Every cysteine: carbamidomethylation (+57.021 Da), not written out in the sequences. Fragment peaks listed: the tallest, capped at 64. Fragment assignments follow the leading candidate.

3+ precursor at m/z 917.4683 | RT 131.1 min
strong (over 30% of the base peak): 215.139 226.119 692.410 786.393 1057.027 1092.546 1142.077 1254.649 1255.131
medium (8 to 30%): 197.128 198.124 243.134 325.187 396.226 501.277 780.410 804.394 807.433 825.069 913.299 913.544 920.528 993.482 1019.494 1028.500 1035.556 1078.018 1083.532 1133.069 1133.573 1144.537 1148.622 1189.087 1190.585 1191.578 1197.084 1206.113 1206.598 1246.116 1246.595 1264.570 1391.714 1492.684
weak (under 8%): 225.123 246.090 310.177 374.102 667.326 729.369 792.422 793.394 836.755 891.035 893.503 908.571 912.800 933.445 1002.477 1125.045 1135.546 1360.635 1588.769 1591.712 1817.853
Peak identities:
int. PQ-CO: 198.124
a2: 215.139
b2-H2O: 225.123
int. PQ: 226.119
b2: 243.134
int. PQV: 325.187
int. PQVA: 396.226
y5: 692.410
y6: 807.433
y22(3+): 836.755
y7: 920.528
y17-H2O(2+): 1019.494
y17(2+): 1028.500
y8: 1035.556
y18(2+): 1057.027
y19-H2O(2+): 1083.532
y19(2+): 1092.546
y20-H2O(2+): 1133.069
y20-NH3(2+): 1133.573
y20(2+): 1142.077
y9: 1148.622
y21-H2O(2+): 1197.084
y21(2+): 1206.113
b22(2+): 1246.116
b12: 1246.595
y22(2+): 1254.649
y11: 1391.714
Possible identities:
1) EIPQVAGSLEEALNELDLDREFLK with a sodium ion in place of a proton (+21.982 Da); the site is not settled	good, 90%

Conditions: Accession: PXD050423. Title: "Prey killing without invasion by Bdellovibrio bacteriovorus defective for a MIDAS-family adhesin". Experimental condition: organism: Escherichia coli prey with Bdellovibrio bacteriovorus predator; strain: B. bacteriovorus HD100 Δbd0875 on E. coli S17-1; material: empty bdelloplasts enriched by Percoll gradient; genotype: predator deletion of bd0875 (MIDAS adhesin). Digestion: trypsin. Spectra from Q Exactive, fragmentation method HCD.